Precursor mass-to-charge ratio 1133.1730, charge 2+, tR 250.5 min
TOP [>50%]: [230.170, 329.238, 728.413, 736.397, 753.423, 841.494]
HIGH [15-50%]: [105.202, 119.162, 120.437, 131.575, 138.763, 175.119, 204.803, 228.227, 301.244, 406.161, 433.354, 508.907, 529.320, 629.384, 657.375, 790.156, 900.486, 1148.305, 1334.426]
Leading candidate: [TMT6plex]-VAEQALQLGLLFPPAEALR
Chance of being right: 90%
Close rivals: none
Mods: a TMT 6/10/11-plex tag on the N-terminus | Chemical formula: C102[13C]4H174N25[15N]O28 | Calculated mass: 2264.3095 Da | Precursor mass error: +9.7 ppm | Backbone bonds with an ion: 8 of 18 | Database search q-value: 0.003 | Protein: Enoyl-CoA delta isomerase 1, mitochondrial (ECI1, G1U0Y6)
Peak assignments: 175.12 y1, 753.42 y7, 900.49 y8, 329.24 b1, 529.32 b3, 657.38 b4, 728.41 b5, 841.49 b6, 736.40 y7-NH3, 301.24 a1, 629.38 a4, 230.17 intact tag

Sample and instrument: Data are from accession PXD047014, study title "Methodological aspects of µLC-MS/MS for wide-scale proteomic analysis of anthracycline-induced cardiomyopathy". The sample material stems from Oryctolagus cuniculus. Experimental condition: strain: New Zealand White; material: left ventricular myocardium; tmt channels: daunorubicin-treated and saline control, 3 animals each. Protease used: trypsin. Setup: Q Exactive, HCD.